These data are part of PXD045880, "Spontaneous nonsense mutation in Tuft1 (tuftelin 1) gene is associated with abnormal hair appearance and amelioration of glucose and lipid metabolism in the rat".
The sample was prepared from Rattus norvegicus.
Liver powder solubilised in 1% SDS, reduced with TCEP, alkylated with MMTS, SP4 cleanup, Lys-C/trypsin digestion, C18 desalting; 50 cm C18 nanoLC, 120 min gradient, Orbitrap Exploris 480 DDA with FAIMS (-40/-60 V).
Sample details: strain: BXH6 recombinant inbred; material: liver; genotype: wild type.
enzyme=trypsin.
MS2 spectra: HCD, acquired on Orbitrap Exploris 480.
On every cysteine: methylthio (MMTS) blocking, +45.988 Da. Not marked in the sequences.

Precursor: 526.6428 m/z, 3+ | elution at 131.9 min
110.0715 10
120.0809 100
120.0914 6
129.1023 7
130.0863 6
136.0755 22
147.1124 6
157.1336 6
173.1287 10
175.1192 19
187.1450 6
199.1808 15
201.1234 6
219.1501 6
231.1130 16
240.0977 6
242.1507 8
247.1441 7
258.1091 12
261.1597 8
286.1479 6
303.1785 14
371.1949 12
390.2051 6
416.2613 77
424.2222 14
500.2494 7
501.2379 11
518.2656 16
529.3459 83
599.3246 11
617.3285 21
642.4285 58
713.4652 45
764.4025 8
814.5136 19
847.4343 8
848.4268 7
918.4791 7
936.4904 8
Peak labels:
175.1192 y1 +R
303.1785 y2 +Q
416.2613 y3 +L
529.3459 y4 +L
642.4285 y5 +L
713.4652 y6 +A
814.5136 y7 +T
258.1091 b2 +QE
371.1949 b3 +L
518.2656 b4 +F
617.3285 b5 +V
764.4025 b6 +F
936.4904 b8 +TA
286.1479 y2-NH3
240.0977 b2-H2O
500.2494 b4-H2O
501.2379 b4-NH3
599.3246 b5-H2O
847.4343 b7-H2O
848.4268 b7-NH3
918.4791 b8-H2O
219.1501 internal FV-CO
242.1507 internal LQ
247.1441 internal FV
261.1597 internal LF
390.2051 internal ELF
120.0809 immonium F
Likeliest peptide: QELFVFTALLLQR
Estimated confidence: secure
PTMs: none | Elemental formula: C75H120N18O19 | Precursor error: +5.6 ppm | Intensity explained: 82% | Bond coverage: 11 of 12 | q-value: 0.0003 | From protein: Steroid 17-alpha-hydroxylase/17,20 lyase (Cyp17a1, P11715) | Position in protein: 449-461 | Taxon: Rattus norvegicus | Observed mass: 1576.907 Da | Order not shown by the fragments: Q1-E2